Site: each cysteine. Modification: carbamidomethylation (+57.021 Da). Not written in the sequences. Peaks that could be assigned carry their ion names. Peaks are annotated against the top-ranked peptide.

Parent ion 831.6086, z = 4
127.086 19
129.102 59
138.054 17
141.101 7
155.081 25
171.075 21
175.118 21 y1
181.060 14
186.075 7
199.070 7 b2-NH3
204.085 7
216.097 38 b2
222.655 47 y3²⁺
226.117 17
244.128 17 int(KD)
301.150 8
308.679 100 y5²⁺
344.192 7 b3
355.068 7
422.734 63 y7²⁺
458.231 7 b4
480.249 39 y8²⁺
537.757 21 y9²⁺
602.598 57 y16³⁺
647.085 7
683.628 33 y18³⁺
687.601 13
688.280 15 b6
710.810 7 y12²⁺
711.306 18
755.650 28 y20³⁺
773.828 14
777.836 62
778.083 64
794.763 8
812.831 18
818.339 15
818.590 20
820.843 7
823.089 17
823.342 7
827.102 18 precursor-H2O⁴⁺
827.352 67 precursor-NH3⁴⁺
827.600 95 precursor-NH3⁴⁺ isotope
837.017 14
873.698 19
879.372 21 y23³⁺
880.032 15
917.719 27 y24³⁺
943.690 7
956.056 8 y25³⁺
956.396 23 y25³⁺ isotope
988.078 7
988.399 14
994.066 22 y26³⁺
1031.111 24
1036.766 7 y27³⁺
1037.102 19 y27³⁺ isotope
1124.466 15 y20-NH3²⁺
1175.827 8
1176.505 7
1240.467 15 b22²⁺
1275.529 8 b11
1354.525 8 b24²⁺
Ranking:
1. SQKNDDQKDTDQDGRGDACDDDIDGDRIR (prob. 99%)
Elemental formula: C126H203N45O59S
Mass error: +1.9 ppm
Explained intensity: 59%
Bond coverage: 15 of 28
Organism: Homo sapiens
Precursor neutral mass: 3322.405 Da
Residues whose order the peaks leave open: S1-Q2, Q7-D9, T10-D11, Q12-D13, G14-D17, A18-D20, I23-D24, G25-D26, R27-I28

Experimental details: In terms of species, the sample is from Homo sapiens. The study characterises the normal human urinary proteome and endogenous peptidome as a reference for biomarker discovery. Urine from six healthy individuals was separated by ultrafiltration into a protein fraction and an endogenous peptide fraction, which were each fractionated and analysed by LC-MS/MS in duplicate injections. Tandem mass spectra were obtained by HCD.